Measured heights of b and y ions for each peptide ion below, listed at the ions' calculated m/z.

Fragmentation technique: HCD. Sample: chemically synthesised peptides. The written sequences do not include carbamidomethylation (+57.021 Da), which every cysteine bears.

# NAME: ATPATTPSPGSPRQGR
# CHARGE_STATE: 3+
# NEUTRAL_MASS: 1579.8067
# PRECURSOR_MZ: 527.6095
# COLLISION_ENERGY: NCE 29
peak_mz=620.823 y=100 assignment=y12++
peak_mz=519.776 y=95 assignment=y10++
peak_mz=704.868 y=64 assignment=y14++
peak_mz=656.342 y=46 assignment=y13++
peak_mz=570.299 y=35 assignment=y11++
peak_mz=270.145 y=8 assignment=b3
peak_mz=173.092 y=8 assignment=b2
peak_mz=427.733 y=4 assignment=y8++
peak_mz=471.249 y=3 assignment=y9++
peak_mz=341.182 y=2 assignment=b4
peak_mz=360.199 y=1 assignment=y3
peak_mz=307.180 y=1 assignment=y5++
peak_mz=543.277 y=1 assignment=b6

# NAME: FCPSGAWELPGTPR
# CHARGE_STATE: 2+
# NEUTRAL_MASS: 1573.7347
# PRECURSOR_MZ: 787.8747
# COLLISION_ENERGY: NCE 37
peak_mz=1267.643 y=100 assignment=y12
peak_mz=527.294 y=74 assignment=y5
peak_mz=640.378 y=42 assignment=y6
peak_mz=955.500 y=38 assignment=y8
peak_mz=1083.558 y=29 assignment=y10
peak_mz=769.420 y=28 assignment=y7
peak_mz=1170.590 y=24 assignment=y11
peak_mz=308.106 y=20 assignment=b2
peak_mz=272.172 y=17 assignment=y2
peak_mz=1026.537 y=11 assignment=y9
peak_mz=175.119 y=11 assignment=y1
peak_mz=430.241 y=5 assignment=y4

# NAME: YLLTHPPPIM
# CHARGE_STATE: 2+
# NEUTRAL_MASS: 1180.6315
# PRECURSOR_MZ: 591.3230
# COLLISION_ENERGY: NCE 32
peak_mz=554.301 y=100 assignment=y5
peak_mz=150.058 y=41 assignment=y1
peak_mz=277.155 y=36 assignment=b2
peak_mz=457.248 y=29 assignment=y4
peak_mz=905.491 y=28 assignment=y8
peak_mz=411.729 y=22 assignment=b7++
peak_mz=628.345 y=21 assignment=b5
peak_mz=725.398 y=19 assignment=b6
peak_mz=1032.588 y=13 assignment=b9
peak_mz=360.195 y=12 assignment=y3
peak_mz=822.451 y=12 assignment=b7
peak_mz=1018.575 y=10 assignment=y9
peak_mz=363.203 y=10 assignment=b6++
peak_mz=390.239 y=5 assignment=b3

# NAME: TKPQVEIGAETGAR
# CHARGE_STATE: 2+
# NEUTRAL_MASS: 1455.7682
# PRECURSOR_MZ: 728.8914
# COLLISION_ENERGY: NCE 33
peak_mz=614.320 y=100 assignment=y12++
peak_mz=1227.633 y=69 assignment=y12
peak_mz=1002.521 y=67 assignment=y10
peak_mz=661.326 y=60 assignment=y7
peak_mz=903.453 y=53 assignment=y9
peak_mz=774.410 y=36 assignment=y8
peak_mz=230.150 y=15 assignment=b2
peak_mz=1130.580 y=12 assignment=y11
peak_mz=404.225 y=10 assignment=y4
peak_mz=606.317 y=10 assignment=b12++
peak_mz=678.367 y=10 assignment=y13++
peak_mz=604.305 y=8 assignment=y6
peak_mz=175.119 y=5 assignment=y1
peak_mz=533.268 y=4 assignment=y5
peak_mz=303.178 y=2 assignment=y3
peak_mz=565.794 y=2 assignment=y11++
peak_mz=683.372 y=2 assignment=b6
peak_mz=554.330 y=2 assignment=b5
peak_mz=796.456 y=1 assignment=b7
peak_mz=327.203 y=1 assignment=b3
peak_mz=924.515 y=1 assignment=b9
peak_mz=246.156 y=1 assignment=y2
peak_mz=387.709 y=1 assignment=y8++

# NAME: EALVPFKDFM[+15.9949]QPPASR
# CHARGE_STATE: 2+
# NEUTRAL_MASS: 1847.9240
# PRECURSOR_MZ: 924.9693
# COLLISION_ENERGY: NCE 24
peak_mz=718.853 y=100 assignment=y12++
peak_mz=1436.699 y=54 assignment=y12
peak_mz=314.171 y=37 assignment=b3
peak_mz=768.387 y=14 assignment=y13++
peak_mz=413.239 y=12 assignment=b4
peak_mz=527.294 y=10 assignment=y5
peak_mz=1064.483 y=9 assignment=y9
peak_mz=201.087 y=9 assignment=b2
peak_mz=949.456 y=8 assignment=y8
peak_mz=824.929 y=7 assignment=y14++
peak_mz=1322.645 y=6 assignment=b11
peak_mz=860.448 y=6 assignment=y15++
peak_mz=596.793 y=2 assignment=y10++
peak_mz=1192.578 y=2 assignment=y10
peak_mz=175.119 y=2 assignment=y1
peak_mz=475.232 y=2 assignment=y8++